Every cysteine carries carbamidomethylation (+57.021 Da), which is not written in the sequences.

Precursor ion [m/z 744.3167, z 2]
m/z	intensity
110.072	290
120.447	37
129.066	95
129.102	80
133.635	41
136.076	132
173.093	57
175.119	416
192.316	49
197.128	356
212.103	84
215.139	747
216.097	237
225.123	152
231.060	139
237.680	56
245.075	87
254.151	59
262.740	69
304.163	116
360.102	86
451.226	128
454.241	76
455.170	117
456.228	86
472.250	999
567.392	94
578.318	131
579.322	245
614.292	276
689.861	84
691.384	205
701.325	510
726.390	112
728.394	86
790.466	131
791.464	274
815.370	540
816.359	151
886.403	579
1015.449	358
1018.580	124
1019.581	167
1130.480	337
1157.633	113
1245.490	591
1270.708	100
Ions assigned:
m/z 175.119: y1
m/z 304.163: y2
m/z 451.226: y3
m/z 614.292: y4
m/z 701.325: y5
m/z 815.370: y6
m/z 886.403: y7
m/z 1015.449: y8
m/z 1130.480: y9
m/z 1245.490: y10
m/z 225.123: b2-H2O
m/z 455.170: b4-H2O
m/z 215.139: a2
m/z 231.060: DD internal
m/z 245.075: DE internal
m/z 360.102: DDE internal
m/z 136.076: Imm-Y
Putative IDs: {"EIDDEANSYFQ[Deamidated]R": "firm, 99%"}
Modifications: deamidation on Q11
Formula: C63H90N16O26
Monoisotopic mass: 1486.6212 Da
Precursor mass error: -1.6 ppm
Bonds covered: 10 of 11
Source protein: CCR4-NOT transcription complex subunit 1 (CNOT1, A5YKK6)
Protein positions: 843-854
Taxon: Homo sapiens
Measured neutral mass: 1486.619 Da
Order not shown by the fragments: E1-I2

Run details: Source organism: Homo sapiens. Protease used: trypsin. The fragments were produced by HCD.